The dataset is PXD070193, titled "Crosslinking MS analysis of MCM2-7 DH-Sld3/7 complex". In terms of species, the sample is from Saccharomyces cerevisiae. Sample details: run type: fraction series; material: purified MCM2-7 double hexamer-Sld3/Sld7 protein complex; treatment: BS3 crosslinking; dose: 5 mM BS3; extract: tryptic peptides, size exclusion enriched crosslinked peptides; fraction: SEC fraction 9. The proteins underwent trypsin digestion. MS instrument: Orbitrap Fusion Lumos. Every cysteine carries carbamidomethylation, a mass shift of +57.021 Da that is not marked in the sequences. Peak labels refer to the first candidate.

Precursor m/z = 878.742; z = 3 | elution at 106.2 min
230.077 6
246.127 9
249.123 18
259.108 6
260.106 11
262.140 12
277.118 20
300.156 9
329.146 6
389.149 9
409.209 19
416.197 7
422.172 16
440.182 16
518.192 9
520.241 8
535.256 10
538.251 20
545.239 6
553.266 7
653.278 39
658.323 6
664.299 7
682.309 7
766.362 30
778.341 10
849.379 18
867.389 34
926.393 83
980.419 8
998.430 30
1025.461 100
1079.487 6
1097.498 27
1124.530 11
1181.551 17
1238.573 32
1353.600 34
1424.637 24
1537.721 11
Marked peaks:
* 262.14 = y(2)
* 409.21 = y(3)
* 538.25 = y(4)
* 653.28 = y(5)
* 766.36 = y(6)
* 926.39 = y(7)
* 1025.46 = y(8)
* 1124.53 = y(9)
* 1181.55 = y(10)
* 1238.57 = y(11)
* 1353.60 = y(12)
* 1424.64 = y(13)
* 1537.72 = y(14)
* 277.12 = b(2)
* 440.18 = b(3)
* 553.27 = b(4)
* 682.31 = b(5)
* 867.39 = b(8)
* 998.43 = b(9)
* 1097.50 = b(10)
* 520.24 = y(4)-H2O
* 259.11 = b(2)-H2O
* 422.17 = b(3)-H2O
* 535.26 = b(4)-H2O
* 664.30 = b(5)-H2O
* 778.34 = b(7)-H2O
* 849.38 = b(8)-H2O
* 980.42 = b(9)-H2O
* 1079.49 = b(10)-H2O
* 249.12 = a(2)
* 230.08 = int. DGG
* 260.11 = int. VC
* 300.16 = int. LEG
* 329.15 = int. DGGV
* 389.15 = int. CID
* 416.20 = int. GVVC
* 518.19 = int. CIDE
Candidate: EFYLEGGAMVLADGGVVCIDEFDK (0.99)
Theoretical neutral mass: 2633.2029 Da | Matched intensity: 97% | Bonds covered: 19 of 23 | Protein: Minichromosome maintenance protein 5 (MCM5, P29496) | Taxon: Saccharomyces cerevisiae | Observed mass: 2633.204 Da